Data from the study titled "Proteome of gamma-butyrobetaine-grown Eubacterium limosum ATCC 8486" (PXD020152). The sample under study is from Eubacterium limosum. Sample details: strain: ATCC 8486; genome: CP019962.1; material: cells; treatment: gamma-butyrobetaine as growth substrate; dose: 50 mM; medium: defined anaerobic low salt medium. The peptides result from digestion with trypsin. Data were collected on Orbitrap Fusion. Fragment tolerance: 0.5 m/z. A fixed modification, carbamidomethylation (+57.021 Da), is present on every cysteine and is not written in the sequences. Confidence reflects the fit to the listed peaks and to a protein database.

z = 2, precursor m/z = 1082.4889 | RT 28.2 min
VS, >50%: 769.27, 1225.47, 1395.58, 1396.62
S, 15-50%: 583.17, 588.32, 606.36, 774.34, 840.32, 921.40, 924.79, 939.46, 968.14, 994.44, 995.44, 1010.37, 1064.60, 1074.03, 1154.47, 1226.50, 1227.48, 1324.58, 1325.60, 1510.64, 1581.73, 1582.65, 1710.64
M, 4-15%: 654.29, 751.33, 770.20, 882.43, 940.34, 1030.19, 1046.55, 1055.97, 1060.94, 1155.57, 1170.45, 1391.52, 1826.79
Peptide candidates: {"TQSHEADAVACGYWHLYR": "99%"}
Mods: only the fixed ones
Chemical formula: C95H134N28O29S
Theoretical neutral mass: 2162.9592 Da
Matched intensity: 85%
Bond coverage: 13 of 17
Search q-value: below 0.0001
Protein match: Pyruvate:ferredoxin oxidoreductase (nifJ, A0AAC9W427)
Observed mass: 2162.963 Da
Order not fixed by the main ion series: T1-Q2, S3-H4, H15-L16, Y17-R18
Peak identities: b5 (583.17), y4 (588.32), b6 (654.29), b7-H2O (751.33), b7 (769.27), b7 M+1 (770.20), y5 (774.34), b8 (840.32), b9-H2O (921.40), b9 (939.46), b9 M+1 (940.34), y16++ (968.14), y7 (994.44), y7 M+1 (995.44), b10 (1010.37), y8 (1154.47), y8 M+1 (1155.57), b11 (1170.45), y9 (1225.47), y9 M+1 (1226.50), b12 (1227.48), y10 (1324.58), y10 M+1 (1325.60), y11 (1395.58), y11 M+1 (1396.62), y12 (1510.64), y13 (1581.73), y13 M+1 (1582.65), y14 (1710.64), b16 (1826.79)